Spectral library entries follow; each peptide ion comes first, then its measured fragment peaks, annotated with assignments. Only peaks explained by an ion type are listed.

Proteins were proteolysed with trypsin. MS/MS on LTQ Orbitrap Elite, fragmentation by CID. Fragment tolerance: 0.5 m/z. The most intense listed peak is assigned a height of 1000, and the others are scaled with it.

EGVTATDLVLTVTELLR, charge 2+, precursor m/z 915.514
```
369.32 / 41 = b4-H2O;
530.38 / 150 = y4;
541.42 / 50 = b6-H2O;
613.48 / 61 = y5-H2O;
631.48 / 321 = y5;
656.35 / 84 = b7-H2O;
730.58 / 327 = y6;
764.23 / 113 = y14-H2O++;
769.54 / 169 = b8-H2O;
770.71 / 56 = b8-H2O isotope;
787.57 / 120 = b8;
831.58 / 894 = y7;
858.58 / 71 = a9;
868.53 / 288 = b9-H2O;
886.59 / 323 = b9;
926.81 / 53 = y8-H2O;
944.68 / 1000 = y8;
981.59 / 127 = b10-H2O;
999.59 / 184 = b10;
1043.74 / 508 = y9;
1044.81 / 43 = y9 isotope;
1082.62 / 139 = b11-H2O;
1156.88 / 238 = y10;
1181.70 / 138 = b12-H2O;
1271.84 / 251 = y11;
1282.75 / 51 = b13-H2O;
1300.82 / 59 = b13;
1372.94 / 350 = y12;
1444.02 / 131 = y13;
1544.97 / 109 = y14
```
P(correct): 0.99